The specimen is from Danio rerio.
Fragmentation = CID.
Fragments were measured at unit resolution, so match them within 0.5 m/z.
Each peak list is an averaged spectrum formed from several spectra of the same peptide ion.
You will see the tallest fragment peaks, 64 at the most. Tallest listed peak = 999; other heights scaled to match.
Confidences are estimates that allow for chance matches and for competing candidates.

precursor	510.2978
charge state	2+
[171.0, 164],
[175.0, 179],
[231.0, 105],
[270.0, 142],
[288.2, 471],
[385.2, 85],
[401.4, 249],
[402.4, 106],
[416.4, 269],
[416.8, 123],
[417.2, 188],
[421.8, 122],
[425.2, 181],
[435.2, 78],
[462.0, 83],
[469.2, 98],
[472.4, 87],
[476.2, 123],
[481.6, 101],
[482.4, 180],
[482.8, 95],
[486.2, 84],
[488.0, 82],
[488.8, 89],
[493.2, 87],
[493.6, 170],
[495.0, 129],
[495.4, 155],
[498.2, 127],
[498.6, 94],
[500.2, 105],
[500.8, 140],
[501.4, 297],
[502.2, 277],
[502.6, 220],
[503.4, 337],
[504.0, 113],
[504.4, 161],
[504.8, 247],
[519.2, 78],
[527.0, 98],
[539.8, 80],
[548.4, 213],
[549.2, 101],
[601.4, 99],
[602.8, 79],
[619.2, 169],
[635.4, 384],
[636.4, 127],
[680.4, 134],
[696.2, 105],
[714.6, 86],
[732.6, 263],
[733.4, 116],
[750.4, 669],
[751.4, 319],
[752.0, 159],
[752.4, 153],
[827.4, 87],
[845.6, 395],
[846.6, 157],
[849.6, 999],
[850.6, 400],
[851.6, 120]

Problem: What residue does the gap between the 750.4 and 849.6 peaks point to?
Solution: The interval measures 99.2 and matches valine (V), residue mass 99.1.

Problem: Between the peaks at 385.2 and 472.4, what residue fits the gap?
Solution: Subtraction gives 87.2, which matches the residue mass of serine (S) (87.0).

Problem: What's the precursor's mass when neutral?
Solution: By the relation M = (m/z − 1.00728) × 2, M is 1018.581 Da.

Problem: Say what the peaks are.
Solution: 175.0 (y1 +R), 288.2 (y2 +I), 401.4 (y3 +L), 548.4 (y4 +F), 635.4 (y5 +S), 750.4 (y6 +D), 849.6 (y7 +V), 171.0 (b2 +GI), 270.0 (b3 +V), 385.2 (b4 +D), 472.4 (b5 +S), 619.2 (b6 +F), 845.6 (b8 +LI), 601.4 (b6-18), 827.4 (b8-18), 501.4 (parent-18^2+), 636.4 (y5 M+1), 751.4 (y6 M+1), 846.6 (b8 M+1), 850.6 (y7 M+1)

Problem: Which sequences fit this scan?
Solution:
1) GIVDSFLIR | 99%

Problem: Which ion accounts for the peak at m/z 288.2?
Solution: That peak, m/z 288.2, is y2: the last 2 residues (IR), charge 1+.

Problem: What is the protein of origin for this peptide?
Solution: Cytochrome P450 2K6 (cyp2k6, F1Q8C3), residues 274 to 282.

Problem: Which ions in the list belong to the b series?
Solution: b2, b3, b4, b5, b6 and b8.

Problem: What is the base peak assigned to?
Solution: m/z: 849.6 | Ion: y7 | Description: the last 7 residues (VDSFLIR), charge 1+